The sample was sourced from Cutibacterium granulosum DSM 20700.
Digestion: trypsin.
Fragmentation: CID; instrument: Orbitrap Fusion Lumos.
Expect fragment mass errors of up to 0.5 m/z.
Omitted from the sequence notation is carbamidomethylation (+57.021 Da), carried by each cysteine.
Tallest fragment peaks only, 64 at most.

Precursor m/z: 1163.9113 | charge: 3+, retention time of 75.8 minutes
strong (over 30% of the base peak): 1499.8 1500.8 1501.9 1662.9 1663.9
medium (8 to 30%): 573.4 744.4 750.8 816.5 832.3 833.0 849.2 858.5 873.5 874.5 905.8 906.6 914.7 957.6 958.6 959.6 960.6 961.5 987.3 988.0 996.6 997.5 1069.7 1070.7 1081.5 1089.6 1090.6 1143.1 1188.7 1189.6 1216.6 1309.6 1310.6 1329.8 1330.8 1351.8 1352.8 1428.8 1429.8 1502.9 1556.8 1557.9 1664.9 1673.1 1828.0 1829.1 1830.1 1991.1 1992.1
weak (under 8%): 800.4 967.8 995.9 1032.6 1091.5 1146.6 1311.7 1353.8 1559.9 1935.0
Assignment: RLN[Deamidated]DDEPIDFLVQGTLYPDVVESGGGEGAANIK [more likely than not] / R[Deamidated]LNDDEPIDFLVQGTLYPDVVESGGGEGAANIK [less likely]
These differ only in where the modification sits.
Protein: GMP synthase [glutamine-hydrolyzing] (guaA, U1GDI8); Organism: Cutibacterium granulosum
Ions assigned, assuming the first:
y6 573.4
b6 744.4
y16++ 750.8
y9 816.5
y17++ 832.3
y10 873.5
y10 13C 874.5
b16++ 914.7
y20-H2O++ 958.6
y11 960.6
y11 13C 961.5
y20++ 967.8
b17++ 995.9
b9 1069.7
y22++ 1081.5
y12 1089.6
y12 13C 1090.6
y13 1188.7
y13 13C 1189.6
b10 1216.6
b11 1329.8
b12 1428.8
b12 13C 1429.8
y16 1499.8
y16 13C 1500.8
b13 1556.8
b13 13C 1557.9
y17 1662.9
b16 1828.0
b17 1991.1